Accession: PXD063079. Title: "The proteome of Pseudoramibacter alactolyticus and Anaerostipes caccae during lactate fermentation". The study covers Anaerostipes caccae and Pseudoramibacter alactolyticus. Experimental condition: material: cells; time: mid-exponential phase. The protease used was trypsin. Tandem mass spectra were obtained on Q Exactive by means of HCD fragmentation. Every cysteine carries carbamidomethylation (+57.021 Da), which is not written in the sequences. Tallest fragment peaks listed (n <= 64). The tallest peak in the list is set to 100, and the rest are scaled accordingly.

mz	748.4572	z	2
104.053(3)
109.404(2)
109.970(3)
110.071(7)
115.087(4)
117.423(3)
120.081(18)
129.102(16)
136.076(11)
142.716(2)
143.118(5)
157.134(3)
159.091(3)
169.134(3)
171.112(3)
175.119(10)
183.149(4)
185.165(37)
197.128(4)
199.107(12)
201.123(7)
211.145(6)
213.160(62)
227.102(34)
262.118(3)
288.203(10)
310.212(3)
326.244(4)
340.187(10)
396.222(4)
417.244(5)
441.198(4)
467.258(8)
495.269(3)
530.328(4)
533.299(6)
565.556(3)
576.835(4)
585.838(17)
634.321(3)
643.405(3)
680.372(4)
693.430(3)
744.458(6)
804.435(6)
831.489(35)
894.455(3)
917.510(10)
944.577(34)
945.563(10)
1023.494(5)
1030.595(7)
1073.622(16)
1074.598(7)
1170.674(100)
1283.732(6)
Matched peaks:
175.119	y1
288.203	y2
417.244	y3
530.328	y4
643.405	y5
744.458	y6
831.489	y7
944.577	y8
1073.622	y9
1170.674	y10
585.838	y10^2+
213.160	b2
326.244	b3
576.835	y10-H2O^2+
185.165	a2
183.149	int IP-CO
199.107	int PE-CO
201.123	int IS
211.145	int IP
227.102	int PE
310.212	int VIP
340.187	int IPE
Likeliest peptide: LVIPEISTLIELR (99%)
PTMs: none | Explained intensity: 70% | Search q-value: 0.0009 | Protein: Putative sugar-binding domain protein (HMP0721_0439, E6MEK6) | Taxon: Pseudoramibacter alactolyticus | Precursor neutral mass: 1494.900 Da | Order taken from the database: L1-V2